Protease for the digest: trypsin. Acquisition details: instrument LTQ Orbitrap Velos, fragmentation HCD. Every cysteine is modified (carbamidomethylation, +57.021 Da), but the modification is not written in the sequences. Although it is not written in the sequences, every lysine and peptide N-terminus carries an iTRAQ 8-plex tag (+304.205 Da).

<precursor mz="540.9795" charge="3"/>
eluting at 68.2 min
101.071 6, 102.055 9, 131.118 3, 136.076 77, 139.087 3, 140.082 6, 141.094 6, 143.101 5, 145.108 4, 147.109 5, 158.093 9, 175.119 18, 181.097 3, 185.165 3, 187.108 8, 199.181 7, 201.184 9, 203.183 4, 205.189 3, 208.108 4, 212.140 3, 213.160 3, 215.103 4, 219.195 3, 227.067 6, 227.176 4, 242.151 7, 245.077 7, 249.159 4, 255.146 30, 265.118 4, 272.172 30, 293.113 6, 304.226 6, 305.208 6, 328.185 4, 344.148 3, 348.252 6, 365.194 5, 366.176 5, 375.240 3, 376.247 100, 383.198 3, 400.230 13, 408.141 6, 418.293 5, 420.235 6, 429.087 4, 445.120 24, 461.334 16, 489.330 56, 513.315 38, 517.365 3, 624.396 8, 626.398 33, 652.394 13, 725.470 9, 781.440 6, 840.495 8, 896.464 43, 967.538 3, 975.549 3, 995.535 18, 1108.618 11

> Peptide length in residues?
The peptide is 11 residues long.

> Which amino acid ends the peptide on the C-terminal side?
R = arginine.

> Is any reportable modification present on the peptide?
Modifications to report: none.

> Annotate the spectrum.
immonium Q at 101.071; immonium E at 102.055; immonium Y at 136.076; y1-NH3+ at 158.093; y1+ at 175.119; int VI-CO at 185.165; int DV-CO at 187.108; int IL-CO at 199.181; int VI at 213.160; int DV at 215.103; int ED-H2O at 227.067; int IL at 227.176; int LQ at 242.151; int ED at 245.077; y2-NH3+ at 255.146; int YE-CO at 265.118; y2+ at 272.172; int YE at 293.113; whole tag at 305.208; int DVI at 328.185; int EDV at 344.148; a1+ at 348.252; b1+ at 376.247; y3+ at 400.230; int YED at 408.141; a2+ at 461.334; b2+ at 489.330; y4+ at 513.315; a3+ at 624.396; y5+ at 626.398; b3+ at 652.394; y6+ at 725.470; b4+ at 781.440; y7+ at 840.495; b5+ at 896.464; a6+ at 967.538; b6+ at 995.535; b7+ at 1108.618

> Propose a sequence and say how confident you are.
ALYEDVILQPR (99%)

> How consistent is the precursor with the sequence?
The calculated m/z comes out at 540.9803, for an error of -1.4 ppm.